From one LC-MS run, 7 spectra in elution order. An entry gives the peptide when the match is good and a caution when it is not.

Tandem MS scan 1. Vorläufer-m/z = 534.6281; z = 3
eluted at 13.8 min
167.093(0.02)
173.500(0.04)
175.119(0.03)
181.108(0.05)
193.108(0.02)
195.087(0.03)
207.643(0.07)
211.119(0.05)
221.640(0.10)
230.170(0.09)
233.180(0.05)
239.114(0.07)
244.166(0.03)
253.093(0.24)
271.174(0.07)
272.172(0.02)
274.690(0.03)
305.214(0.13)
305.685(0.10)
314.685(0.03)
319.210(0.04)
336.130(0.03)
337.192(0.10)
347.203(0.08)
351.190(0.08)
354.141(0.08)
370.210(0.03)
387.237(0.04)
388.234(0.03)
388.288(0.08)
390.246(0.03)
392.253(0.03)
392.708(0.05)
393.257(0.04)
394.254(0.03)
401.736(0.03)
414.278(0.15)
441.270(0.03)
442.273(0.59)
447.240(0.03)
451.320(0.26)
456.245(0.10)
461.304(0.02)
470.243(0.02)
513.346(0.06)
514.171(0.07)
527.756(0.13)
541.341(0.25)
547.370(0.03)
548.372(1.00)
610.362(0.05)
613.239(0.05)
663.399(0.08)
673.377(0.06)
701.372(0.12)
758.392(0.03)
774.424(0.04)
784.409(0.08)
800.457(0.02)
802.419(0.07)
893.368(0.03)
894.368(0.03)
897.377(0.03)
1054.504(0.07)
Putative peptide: (tmtpro)-HVC(cam)THDPK(tmtpro) - 0.99
Formula: C57[13C]14H114N16[15N]4O19S
Share of listed intensity explained: 72%
What each peak is: [(211.12, "TH-CO internal"), (221.64, "b1^2"), (239.11, "TH internal"), (253.09, "HD internal"), (271.17, "b2^2"), (274.69, "y2^2"), (305.21, "tag ion"), (336.13, "THD-H2O internal"), (351.19, "b3^2"), (354.14, "THD internal"), (392.71, "b4-H2O^2"), (414.28, "a1"), (442.27, "b1"), (451.32, "y1"), (470.24, "b5^2"), (513.35, "a2"), (514.17, "C(cam)THD internal"), (527.76, "b6^2"), (541.34, "b2"), (548.37, "y2"), (663.40, "y3"), (673.38, "a3"), (701.37, "b3"), (774.42, "a4"), (784.41, "b4-H2O"), (800.46, "y4"), (802.42, "b4"), (1054.50, "b6")]

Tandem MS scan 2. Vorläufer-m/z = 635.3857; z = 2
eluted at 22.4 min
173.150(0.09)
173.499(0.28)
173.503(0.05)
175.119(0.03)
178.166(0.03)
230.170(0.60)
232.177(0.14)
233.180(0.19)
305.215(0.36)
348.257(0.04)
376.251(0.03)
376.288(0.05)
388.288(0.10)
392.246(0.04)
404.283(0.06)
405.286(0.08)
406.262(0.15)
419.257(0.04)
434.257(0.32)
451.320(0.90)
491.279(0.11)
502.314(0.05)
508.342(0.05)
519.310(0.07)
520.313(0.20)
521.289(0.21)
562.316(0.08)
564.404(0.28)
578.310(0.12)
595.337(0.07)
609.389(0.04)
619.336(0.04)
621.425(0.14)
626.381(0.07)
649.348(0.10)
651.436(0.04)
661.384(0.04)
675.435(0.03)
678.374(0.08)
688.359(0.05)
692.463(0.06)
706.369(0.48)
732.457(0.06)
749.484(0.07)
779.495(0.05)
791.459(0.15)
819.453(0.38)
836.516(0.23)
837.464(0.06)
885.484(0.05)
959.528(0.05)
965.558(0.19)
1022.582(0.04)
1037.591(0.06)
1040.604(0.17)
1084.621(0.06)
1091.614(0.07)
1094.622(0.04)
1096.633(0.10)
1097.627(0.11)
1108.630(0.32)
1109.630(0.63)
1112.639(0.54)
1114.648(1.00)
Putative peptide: (tmtpro)-TPASTGK(tmtpro) - 0.50; alternatively (tmtpro)-AGEVTGK(tmtpro) - 0.10
Different peptides fit this precursor.
What each peak is, taking the likeliest candidate: [(305.22, "tag ion"), (406.26, "b1"), (451.32, "y1"), (508.34, "y2"), (609.39, "y3"), (626.38, "parent-H2O^2"), (661.38, "b4"), (791.46, "a6"), (819.45, "b6")]

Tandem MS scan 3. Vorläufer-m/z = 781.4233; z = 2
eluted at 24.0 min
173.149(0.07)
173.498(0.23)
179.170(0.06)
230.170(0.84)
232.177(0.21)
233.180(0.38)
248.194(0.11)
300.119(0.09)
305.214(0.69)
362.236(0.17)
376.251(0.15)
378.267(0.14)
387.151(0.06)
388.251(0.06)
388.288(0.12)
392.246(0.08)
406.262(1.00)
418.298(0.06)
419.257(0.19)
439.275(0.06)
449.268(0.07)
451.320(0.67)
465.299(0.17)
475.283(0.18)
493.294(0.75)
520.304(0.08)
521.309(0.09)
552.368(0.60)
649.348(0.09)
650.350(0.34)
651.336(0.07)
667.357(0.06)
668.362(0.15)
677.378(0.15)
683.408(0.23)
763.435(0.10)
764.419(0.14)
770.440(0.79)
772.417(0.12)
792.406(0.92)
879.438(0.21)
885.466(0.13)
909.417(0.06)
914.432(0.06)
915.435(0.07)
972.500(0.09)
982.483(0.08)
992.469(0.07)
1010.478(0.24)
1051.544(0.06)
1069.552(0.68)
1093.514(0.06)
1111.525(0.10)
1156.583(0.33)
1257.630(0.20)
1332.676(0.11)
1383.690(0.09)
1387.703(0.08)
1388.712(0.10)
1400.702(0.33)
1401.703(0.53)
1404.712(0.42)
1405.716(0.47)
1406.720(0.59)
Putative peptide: (tmtpro)-TSPSDSMTK(tmtpro) - 0.99
Formula: C53[13C]14H114N12[15N]4O23S
Share of listed intensity explained: 55%
What each peak is: [(300.12, "PSD internal"), (305.21, "tag ion"), (378.27, "a1"), (387.15, "SPSD internal"), (406.26, "b1"), (451.32, "y1"), (465.30, "a2"), (475.28, "b2-H2O"), (493.29, "b2"), (552.37, "y2"), (677.38, "b4"), (683.41, "y3"), (770.44, "y4"), (772.42, "parent-H2O^2"), (792.41, "b5"), (879.44, "b6"), (885.47, "y5"), (972.50, "y6"), (982.48, "a7"), (992.47, "b7-H2O"), (1010.48, "b7"), (1051.54, "y7-H2O"), (1069.55, "y7"), (1093.51, "b8-H2O"), (1111.53, "b8"), (1156.58, "y8")]

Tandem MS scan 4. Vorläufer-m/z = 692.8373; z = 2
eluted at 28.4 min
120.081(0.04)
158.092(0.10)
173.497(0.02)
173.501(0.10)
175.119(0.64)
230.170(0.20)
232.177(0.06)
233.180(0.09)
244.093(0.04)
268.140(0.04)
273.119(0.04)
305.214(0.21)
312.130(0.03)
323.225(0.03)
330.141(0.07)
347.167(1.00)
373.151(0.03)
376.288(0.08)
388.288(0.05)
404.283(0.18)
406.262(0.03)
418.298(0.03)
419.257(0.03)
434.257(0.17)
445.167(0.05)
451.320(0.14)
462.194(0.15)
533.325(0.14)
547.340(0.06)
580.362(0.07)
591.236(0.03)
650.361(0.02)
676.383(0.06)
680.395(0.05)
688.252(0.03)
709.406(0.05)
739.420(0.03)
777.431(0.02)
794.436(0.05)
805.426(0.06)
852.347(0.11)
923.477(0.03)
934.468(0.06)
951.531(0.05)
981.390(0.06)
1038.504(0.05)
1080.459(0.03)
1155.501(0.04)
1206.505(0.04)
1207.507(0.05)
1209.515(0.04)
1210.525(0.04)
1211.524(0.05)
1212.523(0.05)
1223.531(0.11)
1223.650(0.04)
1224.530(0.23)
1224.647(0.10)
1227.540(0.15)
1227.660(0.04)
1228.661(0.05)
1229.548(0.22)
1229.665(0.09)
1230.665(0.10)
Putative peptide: (tmtpro)-VEFNEDGDR - 0.99
Formula: C52[13C]7H90N14[15N]2O22
Share of listed intensity explained: 51%
What each peak is: [(120.08, "imm. F"), (158.09, "y1-NH3"), (175.12, "y1"), (244.09, "NE internal"), (273.12, "y2-NH3"), (305.21, "tag ion"), (330.14, "y3-NH3"), (347.17, "y3"), (376.29, "a1"), (404.28, "b1"), (445.17, "y4-NH3"), (462.19, "y4"), (533.33, "b2"), (591.24, "y5"), (680.40, "b3"), (688.25, "y6-NH3"), (794.44, "b4"), (852.35, "y7"), (923.48, "b5"), (981.39, "y8"), (1038.50, "b6")]

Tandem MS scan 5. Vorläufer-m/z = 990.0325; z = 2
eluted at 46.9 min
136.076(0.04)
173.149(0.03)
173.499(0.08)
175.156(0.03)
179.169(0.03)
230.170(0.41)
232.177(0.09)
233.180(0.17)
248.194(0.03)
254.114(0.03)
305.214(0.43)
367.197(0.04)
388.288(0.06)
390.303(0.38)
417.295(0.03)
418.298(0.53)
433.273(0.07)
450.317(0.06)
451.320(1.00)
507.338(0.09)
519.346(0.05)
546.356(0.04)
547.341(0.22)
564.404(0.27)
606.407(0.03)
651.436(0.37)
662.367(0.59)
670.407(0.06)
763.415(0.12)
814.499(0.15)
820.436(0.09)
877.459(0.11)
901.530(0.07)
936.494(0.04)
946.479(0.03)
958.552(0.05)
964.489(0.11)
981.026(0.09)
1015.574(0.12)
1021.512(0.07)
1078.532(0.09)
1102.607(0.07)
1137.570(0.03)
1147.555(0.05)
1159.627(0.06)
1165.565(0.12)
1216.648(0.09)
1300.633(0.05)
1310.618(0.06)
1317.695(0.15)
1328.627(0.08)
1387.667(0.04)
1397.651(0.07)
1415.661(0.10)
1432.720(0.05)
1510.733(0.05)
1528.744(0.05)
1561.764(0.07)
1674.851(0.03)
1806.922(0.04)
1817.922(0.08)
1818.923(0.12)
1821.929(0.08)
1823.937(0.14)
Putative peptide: (tmtpro)-IEDTGGSGGSYSIK(tmtpro) - 0.99
Formula: C73[13C]14H141N17[15N]4O30
Share of listed intensity explained: 77%
What each peak is: [(136.08, "imm. Y"), (305.21, "tag ion"), (390.30, "a1"), (418.30, "b1"), (451.32, "y1"), (519.35, "a2"), (547.34, "b2"), (564.40, "y2"), (651.44, "y3"), (662.37, "b3"), (763.42, "b4"), (814.50, "y4"), (820.44, "b5"), (877.46, "b6"), (901.53, "y5"), (936.49, "a7"), (946.48, "b7-H2O"), (958.55, "y6"), (964.49, "b7"), (981.03, "parent-H2O^2"), (1015.57, "y7"), (1021.51, "b8"), (1078.53, "b9"), (1102.61, "y8"), (1137.57, "a10"), (1147.56, "b10-H2O"), (1159.63, "y9"), (1165.57, "b10"), (1216.65, "y10"), (1300.63, "a11"), (1310.62, "b11-H2O"), (1317.70, "y11"), (1328.63, "b11"), (1387.67, "a12"), (1397.65, "b12-H2O"), (1415.66, "b12"), (1432.72, "y12"), (1510.73, "b13-H2O"), (1528.74, "b13"), (1561.76, "y13")]

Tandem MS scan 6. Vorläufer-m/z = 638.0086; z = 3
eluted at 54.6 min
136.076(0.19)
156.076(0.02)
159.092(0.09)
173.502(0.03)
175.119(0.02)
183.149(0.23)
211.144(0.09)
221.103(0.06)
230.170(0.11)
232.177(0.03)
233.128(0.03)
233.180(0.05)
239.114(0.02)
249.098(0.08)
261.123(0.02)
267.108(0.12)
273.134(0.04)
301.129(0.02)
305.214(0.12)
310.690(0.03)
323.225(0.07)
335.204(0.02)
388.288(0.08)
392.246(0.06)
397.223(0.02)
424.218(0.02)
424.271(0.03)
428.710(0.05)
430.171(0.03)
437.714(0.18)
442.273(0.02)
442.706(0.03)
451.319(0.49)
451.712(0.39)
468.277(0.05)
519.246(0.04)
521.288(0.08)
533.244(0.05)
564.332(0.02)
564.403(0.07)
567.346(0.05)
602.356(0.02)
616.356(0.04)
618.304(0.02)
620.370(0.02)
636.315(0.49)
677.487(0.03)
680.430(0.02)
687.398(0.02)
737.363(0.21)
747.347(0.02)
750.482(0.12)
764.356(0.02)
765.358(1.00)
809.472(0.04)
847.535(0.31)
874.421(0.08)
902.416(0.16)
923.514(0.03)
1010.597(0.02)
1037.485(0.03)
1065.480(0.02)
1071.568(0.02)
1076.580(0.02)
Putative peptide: (tmtpro)-SEDEHYPLWK(tmtpro) - 0.99
Formula: C76[13C]14H132N16[15N]4O25
Share of listed intensity explained: 80%
What each peak is: [(136.08, "imm. Y"), (159.09, "imm. W"), (183.15, "PL-CO internal"), (211.14, "PL internal"), (233.13, "YP-CO internal"), (239.11, "EH-CO internal"), (249.10, "EH-H2O internal"), (261.12, "YP internal"), (267.11, "EH internal"), (273.13, "HY-CO internal"), (301.13, "HY internal"), (305.21, "tag ion"), (310.69, "y2-NH3^2"), (392.25, "b1"), (397.22, "PLW internal"), (424.27, "y4^2"), (430.17, "EHY internal"), (442.71, "b5-H2O^2"), (451.32, "y1"), (451.71, "b5^2"), (521.29, "b2"), (533.24, "b6^2"), (618.30, "b3-H2O"), (620.37, "y2-NH3"), (636.32, "b3"), (737.36, "a4"), (747.35, "b4-H2O"), (750.48, "y3"), (765.36, "b4"), (847.54, "y4"), (874.42, "a5"), (902.42, "b5"), (1010.60, "y5"), (1037.49, "a6"), (1065.48, "b6")]

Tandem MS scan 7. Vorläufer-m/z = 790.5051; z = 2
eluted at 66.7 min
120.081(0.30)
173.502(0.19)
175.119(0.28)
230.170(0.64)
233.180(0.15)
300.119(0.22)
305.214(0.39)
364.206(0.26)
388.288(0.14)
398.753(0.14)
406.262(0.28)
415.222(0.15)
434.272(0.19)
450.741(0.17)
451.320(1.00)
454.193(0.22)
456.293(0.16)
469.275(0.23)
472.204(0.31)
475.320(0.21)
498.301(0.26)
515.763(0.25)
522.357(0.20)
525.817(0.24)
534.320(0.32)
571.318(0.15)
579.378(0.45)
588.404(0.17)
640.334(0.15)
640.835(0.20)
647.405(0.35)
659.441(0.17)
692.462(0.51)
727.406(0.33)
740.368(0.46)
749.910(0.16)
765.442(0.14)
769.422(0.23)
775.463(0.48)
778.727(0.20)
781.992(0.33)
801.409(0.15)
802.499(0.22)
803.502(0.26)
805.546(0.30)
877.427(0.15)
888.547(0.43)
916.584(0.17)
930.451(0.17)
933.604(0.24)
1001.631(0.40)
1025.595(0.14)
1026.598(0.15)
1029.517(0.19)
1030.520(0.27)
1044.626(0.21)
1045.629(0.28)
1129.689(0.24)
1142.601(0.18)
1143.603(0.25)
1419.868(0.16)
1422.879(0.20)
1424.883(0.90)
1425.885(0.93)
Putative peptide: (tmtpro)-TQLQLLQK(tmtpro) - 0.99
Formula: C59[13C]14H128N14[15N]4O19
Share of listed intensity explained: 33%
What each peak is: [(305.21, "tag ion"), (406.26, "b1"), (451.32, "y1"), (534.32, "b2"), (579.38, "y2"), (647.41, "b3"), (692.46, "y3"), (775.46, "b4"), (781.99, "parent-NH3^2"), (805.55, "y4"), (888.55, "b5"), (916.58, "y5-NH3"), (933.60, "y5"), (1001.63, "b6"), (1129.69, "b7")]

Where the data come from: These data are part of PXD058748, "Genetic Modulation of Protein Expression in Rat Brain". Sample from Rattus norvegicus. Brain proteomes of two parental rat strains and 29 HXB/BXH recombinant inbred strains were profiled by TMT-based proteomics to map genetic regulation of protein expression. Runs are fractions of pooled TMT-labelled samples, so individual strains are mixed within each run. Experimental condition: material: whole brain. Protease: trypsin. Fragmentation was carried out by HCD, with Orbitrap Fusion as the instrument.